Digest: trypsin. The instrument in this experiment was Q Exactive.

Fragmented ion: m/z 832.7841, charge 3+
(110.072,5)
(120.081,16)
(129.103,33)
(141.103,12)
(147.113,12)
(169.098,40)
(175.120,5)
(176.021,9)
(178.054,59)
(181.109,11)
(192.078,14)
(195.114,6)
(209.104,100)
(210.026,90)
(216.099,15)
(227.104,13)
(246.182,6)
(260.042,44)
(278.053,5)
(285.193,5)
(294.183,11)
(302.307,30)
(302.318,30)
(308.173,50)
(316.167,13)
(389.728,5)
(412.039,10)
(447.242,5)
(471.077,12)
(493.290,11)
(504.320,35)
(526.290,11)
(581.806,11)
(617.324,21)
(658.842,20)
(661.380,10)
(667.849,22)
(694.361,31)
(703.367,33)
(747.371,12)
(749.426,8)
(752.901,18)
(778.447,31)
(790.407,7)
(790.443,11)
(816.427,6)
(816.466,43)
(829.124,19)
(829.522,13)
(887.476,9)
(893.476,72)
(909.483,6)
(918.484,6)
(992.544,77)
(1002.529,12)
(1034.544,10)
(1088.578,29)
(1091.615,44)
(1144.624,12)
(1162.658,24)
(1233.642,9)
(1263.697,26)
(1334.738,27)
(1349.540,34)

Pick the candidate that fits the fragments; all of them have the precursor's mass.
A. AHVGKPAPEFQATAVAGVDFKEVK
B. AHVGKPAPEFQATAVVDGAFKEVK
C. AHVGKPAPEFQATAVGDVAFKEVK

Select B (AHVGKPAPEFQATAVVDGAFKEVK). Matched fragment ions of the b and y series: 22 for A, 26 for B and 22 for C.

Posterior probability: 0.99
Fragment ions: 209.104 b2, 992.544 y9, 893.476 y8, 308.173 b3, 1091.615 y10, 169.098 int(PA), 703.367 b14 2+, 129.103 y1-H2O, 778.447 y7, 694.361 b14-H2O 2+, 1334.738 y13, 1263.697 y12, 1162.658 y11, 667.849 b13 2+, 617.324 b12 2+, 658.842 b13-H2O 2+, 752.901 b15 2+, 120.081 immonium F, 227.104 int(PE), 1144.624 y22 2+, 147.113 y1, 1002.529 y19 2+, 141.103 int(PA-CO), 493.290 b5, 581.806 b11 2+, 181.109 a2, 1034.544 b10, 661.380 b7, 1233.642 b12, 887.476 b9, 246.182 y2, 918.484 y17 2+, 909.483 y17-H2O 2+, 285.193 int(VGK), 110.072 immonium H, 389.728 y7 2+, 447.242 y8 2+